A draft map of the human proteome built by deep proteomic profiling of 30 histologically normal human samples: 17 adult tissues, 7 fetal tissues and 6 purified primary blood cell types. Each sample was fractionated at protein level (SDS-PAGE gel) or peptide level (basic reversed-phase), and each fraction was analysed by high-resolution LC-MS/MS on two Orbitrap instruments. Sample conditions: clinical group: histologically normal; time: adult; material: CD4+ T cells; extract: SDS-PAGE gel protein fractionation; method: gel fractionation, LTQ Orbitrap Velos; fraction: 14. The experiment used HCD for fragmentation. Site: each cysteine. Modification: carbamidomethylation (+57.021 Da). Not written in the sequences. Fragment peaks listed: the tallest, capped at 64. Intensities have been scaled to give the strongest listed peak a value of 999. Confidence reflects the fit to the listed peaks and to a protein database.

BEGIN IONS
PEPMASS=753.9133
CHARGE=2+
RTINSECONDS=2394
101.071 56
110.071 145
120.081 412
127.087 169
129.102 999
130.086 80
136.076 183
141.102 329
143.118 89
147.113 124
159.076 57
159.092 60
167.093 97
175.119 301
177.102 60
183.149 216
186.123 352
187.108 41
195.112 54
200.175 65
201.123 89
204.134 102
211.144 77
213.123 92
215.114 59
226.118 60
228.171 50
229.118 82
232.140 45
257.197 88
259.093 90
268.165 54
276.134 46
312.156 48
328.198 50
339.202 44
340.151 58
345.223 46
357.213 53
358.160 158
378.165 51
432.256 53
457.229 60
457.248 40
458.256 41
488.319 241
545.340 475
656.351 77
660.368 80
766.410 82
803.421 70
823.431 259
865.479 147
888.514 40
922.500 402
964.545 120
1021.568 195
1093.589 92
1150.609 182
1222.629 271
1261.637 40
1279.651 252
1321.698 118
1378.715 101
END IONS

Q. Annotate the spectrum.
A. 232.14 is y2+ +RG; 345.22 is y3+ +I; 432.26 is y4+ +S; 545.34 is y5+ +L; 660.37 is y6+ +D; 823.43 is y7+ +Y; 922.50 is y8+ +V; 1021.57 is y9+ +V; 1150.61 is y10+ +E; 1279.65 is y11+ +E; 1378.72 is y12+ +V; 228.17 is b2+ +KV; 357.21 is b3+ +E; 215.11 is y2-NH3+; 328.20 is y3-NH3+; 1261.64 is y11-H2O+; 211.14 is b2-NH3+; 339.20 is b3-H2O+; 200.18 is a2+; 340.15 is internal VEE-H2O; 358.16 is internal VEE; 378.17 is internal VYD; 457.23 is internal VEEV; 136.08 is imm Y

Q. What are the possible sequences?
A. KVEEVVYDLSIRG
Estimated confidence: 0.99
Lower-ranked matches: none

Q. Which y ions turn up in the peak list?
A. y2, y3, y4, y5, y6, y7, y8, y9, y10, y11 and y12.

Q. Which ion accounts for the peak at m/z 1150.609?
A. The peak at m/z 1150.609 is the ion y10+, which here means the last 10 residues (EVVYDLSIRG), charge 1+.